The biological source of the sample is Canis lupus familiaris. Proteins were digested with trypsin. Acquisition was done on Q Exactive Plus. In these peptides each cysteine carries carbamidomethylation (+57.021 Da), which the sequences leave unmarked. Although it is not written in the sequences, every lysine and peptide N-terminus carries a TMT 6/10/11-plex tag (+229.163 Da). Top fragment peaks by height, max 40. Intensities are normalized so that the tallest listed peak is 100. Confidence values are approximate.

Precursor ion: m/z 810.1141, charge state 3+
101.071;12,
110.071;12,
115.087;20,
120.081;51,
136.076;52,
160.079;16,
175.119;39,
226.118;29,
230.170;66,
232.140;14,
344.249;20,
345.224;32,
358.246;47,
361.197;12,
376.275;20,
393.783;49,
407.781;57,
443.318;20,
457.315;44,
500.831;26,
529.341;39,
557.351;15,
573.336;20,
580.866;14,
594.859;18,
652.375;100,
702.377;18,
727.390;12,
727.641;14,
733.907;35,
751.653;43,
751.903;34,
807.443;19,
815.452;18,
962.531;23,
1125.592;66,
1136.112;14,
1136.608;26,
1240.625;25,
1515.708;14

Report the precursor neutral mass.
2427.320 Da, which is the difference m/z − 1.00728 multiplied by 3.

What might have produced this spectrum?
KQVVSGMN[Deamidated]YFLEVEIGR - 0.99

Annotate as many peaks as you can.
Q immonium (101.071), F immonium (120.081), Y immonium (136.076), y1 (175.119), intact tag (230.170), y2 (232.140), y3 (345.224), b2(2+) (358.246), b3(2+) (407.781), b4(2+) (457.315), b5(2+) (500.831), b6(2+) (529.341), y5 (573.336), b7(2+) (594.859), b8(2+) (652.375), y6 (702.377), b9(2+) (733.907), b10(2+) (807.443), y8 (962.531), y9 (1125.592), y10 (1240.625), y13 (1515.708)

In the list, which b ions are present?
b2, b3, b4, b5, b6, b7, b8, b9 and b10.

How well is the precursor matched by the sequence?
Calc. m/z 810.1152, error -1.4 ppm.

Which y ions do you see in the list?
y1, y2, y3, y5, y6, y8, y9, y10 and y13.